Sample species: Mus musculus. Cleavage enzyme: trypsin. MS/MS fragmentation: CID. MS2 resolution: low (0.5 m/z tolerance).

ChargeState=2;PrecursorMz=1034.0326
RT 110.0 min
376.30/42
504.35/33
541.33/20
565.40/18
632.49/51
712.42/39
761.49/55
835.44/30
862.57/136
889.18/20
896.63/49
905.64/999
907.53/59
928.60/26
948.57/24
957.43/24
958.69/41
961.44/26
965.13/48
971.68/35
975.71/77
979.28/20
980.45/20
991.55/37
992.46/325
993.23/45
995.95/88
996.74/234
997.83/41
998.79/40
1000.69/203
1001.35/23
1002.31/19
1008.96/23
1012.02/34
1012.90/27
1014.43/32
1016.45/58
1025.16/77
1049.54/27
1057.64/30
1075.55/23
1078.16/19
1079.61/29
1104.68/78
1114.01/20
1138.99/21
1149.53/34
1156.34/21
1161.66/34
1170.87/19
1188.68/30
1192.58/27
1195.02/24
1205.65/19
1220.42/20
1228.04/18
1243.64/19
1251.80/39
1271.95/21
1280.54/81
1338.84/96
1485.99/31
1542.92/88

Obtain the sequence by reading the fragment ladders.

The precursor at m/z 1034.0326, charge 2+, has a neutral mass of 2066.051 Da.

From a start of water plus a proton (19.018), the y ions read from the C-terminal end:
y1 376.30: +357.28 = K(+229.16)
y2 504.35: +128.05 = Q
y3 632.49: +128.14 = Q
y4 761.49: +129.00 = E
y5 862.57: +101.08 = T
y6 975.71: +113.14 = L/I
y7 1104.68: +128.97 = E
y8 1251.80: +147.12 = F
y9 1338.84: +87.04 = S
y10 1485.99: +147.15 = F
y11 1542.92: +56.93 = G
MH+ exceeds the last y ion by 524.14, corresponding to a gap, left open

That gives <524.14>GFSFELTEQQK(tmt); these steps do not settle the rest. Any L could be I.

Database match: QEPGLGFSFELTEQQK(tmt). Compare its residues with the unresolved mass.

The gap of 524.14 is QEPGL, calculated 524.259.
The peptide's calculated mass is 2066.052 Da.

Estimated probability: 0.99
Assignments: y1 376.30; y2 504.35; b6-NH3 565.40; y3 632.49; b7-NH3 712.42; y4 761.49; y5 862.57; y14 2+ 905.64; y6-NH3 958.69; y6 975.71; precursor-H2O 2+ 1025.16; b10-NH3 1075.55; y7 1104.68; b11-NH3 1188.68; b11 1205.65; y8 1251.80; y9 1338.84; y10 1485.99; y11 1542.92